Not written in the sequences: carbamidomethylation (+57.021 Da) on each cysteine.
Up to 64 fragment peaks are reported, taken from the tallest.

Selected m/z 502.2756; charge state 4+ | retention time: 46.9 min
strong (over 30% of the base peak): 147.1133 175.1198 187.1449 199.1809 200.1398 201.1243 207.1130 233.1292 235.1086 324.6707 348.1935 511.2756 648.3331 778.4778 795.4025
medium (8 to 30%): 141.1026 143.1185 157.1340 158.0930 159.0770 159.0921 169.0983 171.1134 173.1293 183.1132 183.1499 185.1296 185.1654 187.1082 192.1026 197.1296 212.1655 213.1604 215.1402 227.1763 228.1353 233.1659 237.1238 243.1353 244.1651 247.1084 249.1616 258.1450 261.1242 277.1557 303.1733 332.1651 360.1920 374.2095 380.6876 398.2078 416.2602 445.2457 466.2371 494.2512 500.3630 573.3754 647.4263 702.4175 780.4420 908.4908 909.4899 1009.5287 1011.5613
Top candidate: YALLPYLYTLFHGAHAR
Estimated confidence: very strong
Mods: none
Matched intensity: 35%
Source protein: Lysosomal alpha-glucosidase (GAA, H0V6Y7)
Residues: 703-719
Neutral mass: 2005.073 Da
Marked peaks: 511.2756: y5; 648.3331: y6; 175.1198: y1; 795.4025: y7; 324.6707: y6 2+; 348.1935: b3; 235.1086: b2; 207.1130: a2; 398.2078: y7 2+; 158.0930: y1-NH3; 1009.5287: y9; 908.4908: y8; 374.2095: int. LPY; 494.2512: y5-NH3

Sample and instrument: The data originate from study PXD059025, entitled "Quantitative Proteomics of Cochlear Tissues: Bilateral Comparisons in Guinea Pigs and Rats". The study's record names Rattus norvegicus and Cavia porcellus. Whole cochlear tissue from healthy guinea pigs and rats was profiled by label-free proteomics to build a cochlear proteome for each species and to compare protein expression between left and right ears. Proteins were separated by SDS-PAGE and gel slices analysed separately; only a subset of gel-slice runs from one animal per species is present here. The sample: run type: fraction series; material: cochlea (whole tissue); health: healthy; extract: SDS-PAGE in-gel trypsin digest; fraction: gel slice 4. The protease used was trypsin. The spectra come from Q Exactive, and fragmentation was by HCD.